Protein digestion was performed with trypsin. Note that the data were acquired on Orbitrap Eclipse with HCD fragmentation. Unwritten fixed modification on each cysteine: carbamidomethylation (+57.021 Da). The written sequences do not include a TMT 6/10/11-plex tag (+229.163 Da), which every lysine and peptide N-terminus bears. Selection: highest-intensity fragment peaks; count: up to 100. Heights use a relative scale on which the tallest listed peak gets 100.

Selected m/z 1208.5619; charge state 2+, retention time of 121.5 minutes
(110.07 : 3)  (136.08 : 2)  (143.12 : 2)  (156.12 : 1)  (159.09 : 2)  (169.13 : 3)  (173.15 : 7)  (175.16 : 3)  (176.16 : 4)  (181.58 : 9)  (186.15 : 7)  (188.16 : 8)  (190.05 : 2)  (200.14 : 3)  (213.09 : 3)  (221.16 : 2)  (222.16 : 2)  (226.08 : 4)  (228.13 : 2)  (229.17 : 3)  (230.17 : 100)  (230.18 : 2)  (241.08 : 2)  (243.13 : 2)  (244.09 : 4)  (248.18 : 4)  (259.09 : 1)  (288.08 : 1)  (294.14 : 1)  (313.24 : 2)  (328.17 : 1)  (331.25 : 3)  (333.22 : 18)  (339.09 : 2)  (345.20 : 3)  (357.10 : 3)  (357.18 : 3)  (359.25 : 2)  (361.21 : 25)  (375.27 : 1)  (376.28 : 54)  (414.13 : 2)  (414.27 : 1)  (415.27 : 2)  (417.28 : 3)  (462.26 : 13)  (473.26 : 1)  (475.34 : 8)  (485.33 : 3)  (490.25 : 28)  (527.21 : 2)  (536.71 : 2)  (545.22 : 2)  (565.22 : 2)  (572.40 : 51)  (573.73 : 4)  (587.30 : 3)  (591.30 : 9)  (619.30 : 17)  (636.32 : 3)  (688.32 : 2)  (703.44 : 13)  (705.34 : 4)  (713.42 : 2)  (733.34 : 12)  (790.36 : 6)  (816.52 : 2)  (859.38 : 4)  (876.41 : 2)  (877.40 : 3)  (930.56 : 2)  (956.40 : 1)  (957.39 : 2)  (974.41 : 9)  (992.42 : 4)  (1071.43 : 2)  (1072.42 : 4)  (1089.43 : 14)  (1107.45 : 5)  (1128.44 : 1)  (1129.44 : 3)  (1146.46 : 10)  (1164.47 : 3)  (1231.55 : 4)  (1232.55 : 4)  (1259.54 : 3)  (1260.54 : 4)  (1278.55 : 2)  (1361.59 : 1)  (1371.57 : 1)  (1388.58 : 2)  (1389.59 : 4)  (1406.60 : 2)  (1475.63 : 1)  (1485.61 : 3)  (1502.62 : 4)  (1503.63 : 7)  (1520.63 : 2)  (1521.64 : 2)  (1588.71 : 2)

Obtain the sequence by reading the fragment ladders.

Neutral precursor mass: 2415.109 Da, from m/z 1208.5619 at charge 2+.

The y series goes from the C-terminus, and its starting value is water plus a proton (19.018):
y1 376.28: +357.26 = K(+229.16)
y2 475.34: +99.06 = V
y3 572.40: +97.06 = P
y4 703.44: +131.04 = M
y5 816.52: +113.08 = L/I
y6 930.56: +114.04 = N
What remains between the final y ion and the whole peptide (MH+)? 1485.56 = an open gap

b ions: N-terminus first, starting mass one proton (1.007):
b1 361.21: +360.20 = M with the terminal +229.16
b2 490.25: +129.04 = E
b3 619.30: +129.05 = E
b4 733.34: +114.04 = N
b5 790.36: +57.02 = G

Joining the ladders at b 790.36 and y 930.56: 696.20 = an open gap

Partial sequence: MEENG<gap 696.20>NLMPVK. L = Leu or Ile.

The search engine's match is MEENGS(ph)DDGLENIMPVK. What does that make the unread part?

The gap of 696.20 is S(ph)DDGLE, calculated 696.200.
The peptide's calculated mass is 2415.110 Da.

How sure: 99%
Annotated peaks:
200.14  int NI-28
226.08  int EN-18
228.13  int NI
230.17  tag ion
241.08  int EE-18
243.13  int LE
244.09  int EN
259.09  int EE
288.08  int DDG
328.17  int MPV
333.22  a1
357.18  int LEN
359.25  y1-17
361.21  b1
376.28  y1
462.26  a2
475.34  y2
490.25  b2
572.40  y3
591.30  a3
619.30  b3
703.44  y4
705.34  a4
733.34  b4
790.36  b5
816.52  y5
859.38  b6-98
930.56  y6
974.41  b7-98
1089.43  b8-98
1146.46  b9-98
1259.54  b10-98
1260.54  b10-98 isotope
1388.58  b11-98
1389.59  b11-98 isotope
1502.62  b12-98
1503.63  b12-98 isotope